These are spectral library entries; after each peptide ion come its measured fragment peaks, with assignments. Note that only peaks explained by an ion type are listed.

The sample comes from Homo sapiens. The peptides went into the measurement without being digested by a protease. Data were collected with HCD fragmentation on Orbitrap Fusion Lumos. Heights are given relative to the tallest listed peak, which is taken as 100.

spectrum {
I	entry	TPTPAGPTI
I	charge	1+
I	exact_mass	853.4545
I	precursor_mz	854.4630
# Product m/z, Intensity, ion
127.086, 3, internal-GP-CO
155.082, 4, internal-GP
169.098, 4, internal-PA
171.113, 8, a2
199.108, 20, b2
215.139, 4, y2-H2O
226.118, 8, internal-PAG
233.150, 4, y2
238.118, 3, internal-GPT-H2O
252.134, 6, internal-TPA-H2O
256.129, 9, internal-GPT
270.144, 5, internal-TPA
300.155, 7, b3
323.173, 2, internal-PAGP
327.167, 9, internal-TPAG
330.203, 21, y3
367.197, 4, internal-PTPA
369.213, 10, y4-H2O
387.224, 24, y4
424.217, 9, internal-PTPAG
440.250, 8, y5-H2O
450.234, 3, b5-H2O
458.260, 3, y5
468.246, 19, b5
507.256, 13, b6-H2O
525.268, 11, b6
537.305, 7, y6-H2O
555.314, 100, y6
638.349, 6, y7-H2O
656.363, 16, y7
735.404, 3, y8-H2O
753.413, 6, y8
836.449, 6, precursor-H2O
}
Certainty: very strong